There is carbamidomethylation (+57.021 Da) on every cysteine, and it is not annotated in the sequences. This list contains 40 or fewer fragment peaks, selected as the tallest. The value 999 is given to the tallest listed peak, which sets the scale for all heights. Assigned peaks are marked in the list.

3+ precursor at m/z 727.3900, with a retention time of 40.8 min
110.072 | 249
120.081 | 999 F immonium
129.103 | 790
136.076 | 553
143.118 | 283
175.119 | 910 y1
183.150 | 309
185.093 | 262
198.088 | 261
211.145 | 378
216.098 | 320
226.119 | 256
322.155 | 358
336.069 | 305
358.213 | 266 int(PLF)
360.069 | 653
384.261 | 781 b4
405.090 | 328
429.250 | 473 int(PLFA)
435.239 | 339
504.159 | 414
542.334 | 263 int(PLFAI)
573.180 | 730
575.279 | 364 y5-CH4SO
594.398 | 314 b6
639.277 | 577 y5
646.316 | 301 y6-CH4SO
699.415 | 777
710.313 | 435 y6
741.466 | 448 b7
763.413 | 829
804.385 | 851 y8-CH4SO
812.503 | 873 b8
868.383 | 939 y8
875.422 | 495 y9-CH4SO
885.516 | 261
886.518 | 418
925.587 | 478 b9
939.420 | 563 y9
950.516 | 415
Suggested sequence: KAALPLFAINTTAGTASEM(+15.99)TR, 0.99
Formula: C94H158N26O31S
Precursor error: +8.0 ppm
Matched intensity: 52%
Cleavages seen: 10 of 20
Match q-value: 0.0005
Protein match: Alcohol dehydrogenase 4 (ADH4, P10127)

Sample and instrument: Palaeoproteomic analysis of the ground layer of canvas paintings from the Danish Golden Age, to identify the protein-based materials used. Samples from ten paintings were digested and measured by LC-MS/MS alongside laboratory blanks, and the data were also processed with a metabolomics workflow. enzyme=trypsin. Measured on Q Exactive HF (HCD).